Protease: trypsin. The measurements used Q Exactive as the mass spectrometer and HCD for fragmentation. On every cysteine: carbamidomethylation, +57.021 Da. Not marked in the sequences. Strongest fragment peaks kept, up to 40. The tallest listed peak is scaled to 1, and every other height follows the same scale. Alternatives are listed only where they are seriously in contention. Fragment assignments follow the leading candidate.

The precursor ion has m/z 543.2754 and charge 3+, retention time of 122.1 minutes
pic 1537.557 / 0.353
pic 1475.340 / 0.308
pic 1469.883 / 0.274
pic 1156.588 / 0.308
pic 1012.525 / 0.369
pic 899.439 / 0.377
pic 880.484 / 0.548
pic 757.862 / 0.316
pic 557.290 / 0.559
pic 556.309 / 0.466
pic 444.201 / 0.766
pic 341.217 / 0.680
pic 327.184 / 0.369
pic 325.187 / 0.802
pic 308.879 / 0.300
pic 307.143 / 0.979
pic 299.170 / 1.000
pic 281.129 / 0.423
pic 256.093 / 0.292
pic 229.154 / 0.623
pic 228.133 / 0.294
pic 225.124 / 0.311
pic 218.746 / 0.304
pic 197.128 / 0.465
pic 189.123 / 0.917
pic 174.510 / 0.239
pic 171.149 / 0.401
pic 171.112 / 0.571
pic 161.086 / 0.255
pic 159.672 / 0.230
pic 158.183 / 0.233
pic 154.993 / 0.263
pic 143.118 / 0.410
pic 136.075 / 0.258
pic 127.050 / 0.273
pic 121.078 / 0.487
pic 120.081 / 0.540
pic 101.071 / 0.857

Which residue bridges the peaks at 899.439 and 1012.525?
Between the peaks lies a gap of 113.086, matching leucine or isoleucine (L/I), for which the residue mass is 113.084.

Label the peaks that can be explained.
307.14	y2 +CK
444.20	y3 +H
557.29	y4 +I
899.44	y7 +DNI
1012.53	y8 +L
757.86	y14^2
171.11	b2 +IG
143.12	a2
341.22	internal NII

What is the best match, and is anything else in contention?
1) IGDTAGTLDNIIHCK (confidence 99%)